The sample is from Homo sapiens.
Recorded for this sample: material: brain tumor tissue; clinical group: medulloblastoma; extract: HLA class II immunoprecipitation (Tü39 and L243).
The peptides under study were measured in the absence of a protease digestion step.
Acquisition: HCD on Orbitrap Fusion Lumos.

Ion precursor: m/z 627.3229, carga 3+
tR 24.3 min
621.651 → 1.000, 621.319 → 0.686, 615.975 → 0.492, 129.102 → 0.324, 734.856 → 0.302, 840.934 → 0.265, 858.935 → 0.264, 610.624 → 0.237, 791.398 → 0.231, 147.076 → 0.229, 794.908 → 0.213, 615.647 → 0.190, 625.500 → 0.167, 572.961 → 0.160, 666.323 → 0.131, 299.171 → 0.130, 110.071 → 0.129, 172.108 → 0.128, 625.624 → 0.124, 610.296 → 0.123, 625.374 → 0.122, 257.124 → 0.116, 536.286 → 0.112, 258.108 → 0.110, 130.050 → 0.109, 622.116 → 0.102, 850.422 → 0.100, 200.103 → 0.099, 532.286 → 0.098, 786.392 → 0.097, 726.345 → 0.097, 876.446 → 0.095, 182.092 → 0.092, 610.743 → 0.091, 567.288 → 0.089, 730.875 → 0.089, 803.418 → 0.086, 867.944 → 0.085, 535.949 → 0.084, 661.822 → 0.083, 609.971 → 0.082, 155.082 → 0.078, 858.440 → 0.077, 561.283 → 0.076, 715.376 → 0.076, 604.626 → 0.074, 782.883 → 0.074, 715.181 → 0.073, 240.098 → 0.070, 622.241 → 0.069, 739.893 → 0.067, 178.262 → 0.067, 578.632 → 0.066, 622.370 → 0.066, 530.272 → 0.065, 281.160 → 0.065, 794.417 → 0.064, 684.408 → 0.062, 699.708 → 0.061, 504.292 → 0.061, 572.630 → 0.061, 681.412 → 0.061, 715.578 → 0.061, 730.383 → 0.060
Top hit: QAVLHMEQRKQQQQQ [secure, 99%]
Modifications: none; Formula: C77H130N28O25S; Explained intensity: 57%; Bond coverage: 8 of 14; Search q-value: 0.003; Protein match: Nucleobindin-1 (NUCB1, Q02818); Residues: 391-405; Taxon: Homo sapiens
Peak annotations:
m/z 147.076: y1+ +Q
m/z 536.286: y8++
m/z 666.323: y10++ +ME
m/z 734.856: y11++ +H
m/z 791.398: y12++ +L
m/z 840.934: y13++ +V
m/z 876.446: y14++ +A
m/z 200.103: b2+ +QA
m/z 299.171: b3+ +V
m/z 803.418: b13++
m/z 130.050: y1-NH3+
m/z 257.124: y2-H2O+
m/z 258.108: y2-NH3+
m/z 726.345: y11-NH3++
m/z 782.883: y12-NH3++
m/z 867.944: y14-NH3++
m/z 182.092: b2-H2O+
m/z 281.160: b3-H2O+
m/z 532.286: b5-NH3+
m/z 730.383: b12-H2O++
m/z 730.875: b12-NH3++
m/z 794.417: b13-H2O++
m/z 794.908: b13-NH3++
m/z 858.440: b14-H2O++
m/z 858.935: b14-NH3++
m/z 172.108: a2+
m/z 621.319: precursor-H2O+++
m/z 621.651: precursor-NH3+++
m/z 110.071: imm(H)